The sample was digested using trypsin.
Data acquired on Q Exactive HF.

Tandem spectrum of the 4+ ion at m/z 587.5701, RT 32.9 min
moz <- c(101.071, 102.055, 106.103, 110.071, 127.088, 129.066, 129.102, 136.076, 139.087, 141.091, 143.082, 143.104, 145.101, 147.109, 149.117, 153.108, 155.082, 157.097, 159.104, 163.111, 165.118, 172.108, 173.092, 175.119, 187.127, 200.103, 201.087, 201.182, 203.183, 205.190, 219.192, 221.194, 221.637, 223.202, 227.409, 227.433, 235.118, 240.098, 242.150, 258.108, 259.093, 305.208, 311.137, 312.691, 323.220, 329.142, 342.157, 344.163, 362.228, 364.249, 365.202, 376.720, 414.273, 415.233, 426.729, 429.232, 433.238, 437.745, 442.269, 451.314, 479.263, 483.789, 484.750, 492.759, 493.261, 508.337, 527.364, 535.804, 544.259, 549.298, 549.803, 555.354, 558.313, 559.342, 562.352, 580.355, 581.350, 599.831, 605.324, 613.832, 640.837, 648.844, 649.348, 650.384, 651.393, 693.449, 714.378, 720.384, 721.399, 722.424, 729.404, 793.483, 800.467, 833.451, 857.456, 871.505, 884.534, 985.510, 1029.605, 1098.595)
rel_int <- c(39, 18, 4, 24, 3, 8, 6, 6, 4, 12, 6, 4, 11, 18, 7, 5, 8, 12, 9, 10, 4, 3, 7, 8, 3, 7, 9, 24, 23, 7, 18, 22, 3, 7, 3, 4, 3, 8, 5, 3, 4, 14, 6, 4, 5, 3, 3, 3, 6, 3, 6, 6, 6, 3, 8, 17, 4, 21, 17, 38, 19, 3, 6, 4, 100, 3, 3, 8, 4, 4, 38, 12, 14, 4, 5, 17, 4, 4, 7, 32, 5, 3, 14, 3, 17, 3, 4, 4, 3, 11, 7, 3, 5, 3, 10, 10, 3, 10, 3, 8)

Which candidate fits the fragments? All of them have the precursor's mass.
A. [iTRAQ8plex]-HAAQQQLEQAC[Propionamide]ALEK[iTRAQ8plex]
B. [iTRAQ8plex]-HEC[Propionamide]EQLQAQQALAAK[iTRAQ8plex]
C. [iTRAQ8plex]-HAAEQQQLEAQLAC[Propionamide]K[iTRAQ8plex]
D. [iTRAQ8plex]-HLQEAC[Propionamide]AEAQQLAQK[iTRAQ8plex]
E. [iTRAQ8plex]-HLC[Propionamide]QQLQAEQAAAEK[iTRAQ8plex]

The answer is [iTRAQ8plex]-HLC[Propionamide]QQLQAEQAAAEK[iTRAQ8plex], option E.

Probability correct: 90%
Interpreted peaks: {"immonium Q": 101.071, "immonium E": 102.055, "immonium H": 110.071, "internal-AA": 143.082, "internal-QA-CO": 172.108, "internal-AE-CO": 173.092, "internal-QA": 200.103, "internal-AE": 201.087, "b1^2": 221.637, "internal-EQ-H2O": 240.098, "internal-QL": 242.150, "internal-EQ": 258.108, "cleaved tag": 305.208, "internal-QAE": 329.142, "b3^2": 365.202, "a1": 414.273, "b4^2": 429.232, "b1": 442.269, "y1": 451.314, "b5-NH3^2": 484.750, "b5^2": 493.261, "a2": 527.364, "b6^2": 549.803, "b2": 555.354, "y2-H2O": 562.352, "y2": 580.355, "b7-NH3^2": 605.324, "b7^2": 613.832, "b8-NH3^2": 640.837, "b8^2": 649.348, "y3": 651.393, "y4": 722.424, "b3": 729.404, "b4": 857.456, "b5": 985.510, "b6": 1098.595}